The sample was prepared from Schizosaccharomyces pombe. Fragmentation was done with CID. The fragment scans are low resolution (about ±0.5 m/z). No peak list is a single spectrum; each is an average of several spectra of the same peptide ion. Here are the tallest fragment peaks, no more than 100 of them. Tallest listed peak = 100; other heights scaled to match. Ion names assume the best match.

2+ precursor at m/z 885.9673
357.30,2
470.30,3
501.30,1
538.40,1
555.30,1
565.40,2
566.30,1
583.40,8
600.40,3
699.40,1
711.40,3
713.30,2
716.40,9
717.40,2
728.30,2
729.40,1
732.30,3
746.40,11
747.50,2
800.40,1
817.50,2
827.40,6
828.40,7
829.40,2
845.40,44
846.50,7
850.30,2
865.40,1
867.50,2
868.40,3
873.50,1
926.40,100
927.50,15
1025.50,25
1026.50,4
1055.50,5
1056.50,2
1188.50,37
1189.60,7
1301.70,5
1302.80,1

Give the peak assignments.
{"470.30": "b(4)", "583.40": "b(5)", "716.40": "y(6)", "717.40": "y(6) iso1", "746.40": "b(6)", "747.50": "b(6) iso1", "827.40": "b(7)-H2O", "828.40": "b(7)-NH3", "845.40": "b(7)", "846.50": "b(7) iso1", "926.40": "y(8)", "927.50": "y(8) iso1", "1025.50": "y(9)", "1026.50": "y(9) iso1", "1055.50": "b(9)", "1056.50": "b(9) iso1", "1188.50": "y(10)", "1189.60": "y(10) iso1", "1301.70": "y(11)", "1302.80": "y(11) iso1"}

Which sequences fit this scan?
LDQLIYVPLPDEEAR
Confidence in the match: confident, 99%

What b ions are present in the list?
b4, b5, b6, b7 and b9.

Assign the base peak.
For m/z 926.40, the assignment is y(8): the last 8 residues (PLPDEEAR), charge 1+.